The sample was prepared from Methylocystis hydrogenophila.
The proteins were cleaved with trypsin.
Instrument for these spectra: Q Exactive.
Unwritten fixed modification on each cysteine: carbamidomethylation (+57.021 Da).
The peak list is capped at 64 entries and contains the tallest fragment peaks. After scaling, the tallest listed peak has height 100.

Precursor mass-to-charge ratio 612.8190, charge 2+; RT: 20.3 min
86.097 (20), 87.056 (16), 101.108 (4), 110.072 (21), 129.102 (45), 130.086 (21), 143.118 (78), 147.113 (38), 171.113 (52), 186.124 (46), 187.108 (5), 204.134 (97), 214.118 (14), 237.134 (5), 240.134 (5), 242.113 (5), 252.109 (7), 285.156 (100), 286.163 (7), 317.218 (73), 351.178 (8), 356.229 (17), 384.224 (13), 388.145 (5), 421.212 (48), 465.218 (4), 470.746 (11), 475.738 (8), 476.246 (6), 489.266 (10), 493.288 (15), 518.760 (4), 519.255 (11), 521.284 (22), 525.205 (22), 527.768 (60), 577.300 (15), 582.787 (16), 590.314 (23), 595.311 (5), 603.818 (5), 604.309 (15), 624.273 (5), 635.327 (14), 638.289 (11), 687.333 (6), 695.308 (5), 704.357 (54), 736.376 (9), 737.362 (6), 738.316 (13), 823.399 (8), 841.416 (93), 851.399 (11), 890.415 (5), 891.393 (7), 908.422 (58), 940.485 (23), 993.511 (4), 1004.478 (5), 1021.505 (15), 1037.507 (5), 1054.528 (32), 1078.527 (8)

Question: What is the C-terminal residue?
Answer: Lysine (K)

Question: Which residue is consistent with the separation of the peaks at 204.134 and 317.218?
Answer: A gap of 113.084 fits leucine or isoleucine (L/I), residue mass 113.084.

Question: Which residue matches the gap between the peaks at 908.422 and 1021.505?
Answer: For a gap of 113.083, the match is leucine or isoleucine (L/I), with residue mass 113.084.

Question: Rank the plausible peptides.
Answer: AVNVHNTGDIGK [99%]

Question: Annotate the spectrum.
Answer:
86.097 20 immonium L/I
87.056 16 immonium N
101.108 4 immonium K
110.072 21 immonium H
129.102 45 y1-H2O
130.086 21 y1-NH3
143.118 78 a2
147.113 38 y1
171.113 52 b2
186.124 46 y2-H2O
187.108 5 y2-NH3
204.134 97 y2
214.118 14 int VN
237.134 5 int VH
240.134 5 ?
242.113 5 ?
252.109 7 int HN
285.156 100 b3
286.163 7 ?
317.218 73 y3
351.178 8 int NVH
356.229 17 a4
384.224 13 b4
388.145 5 int NTGD
421.212 48 y8^2
465.218 4 int NVHN
470.746 11 y9^2
475.738 8 ?
476.246 6 ?
489.266 10 y5
493.288 15 a5
518.760 4 y10-H2O^2
519.255 11 y10-NH3^2
521.284 22 b5
525.205 22 ?
527.768 60 y10^2
577.300 15 y11^2
582.787 16 ?
590.314 23 y6
595.311 5 ?
603.818 5 precursor-H2O^2
604.309 15 precursor-NH3^2
624.273 5 ?
635.327 14 b6
638.289 11 ?
687.333 6 y7-NH3
695.308 5 ?
704.357 54 y7
736.376 9 b7
737.362 6 ?
738.316 13 ?
823.399 8 y8-H2O
841.416 93 y8
851.399 11 ?
890.415 5 b9-H2O
891.393 7 b9-NH3
908.422 58 b9
940.485 23 y9
993.511 4 a10
1004.478 5 b10-NH3
1021.505 15 b10
1037.507 5 y10-NH3
1054.528 32 y10
1078.527 8 b11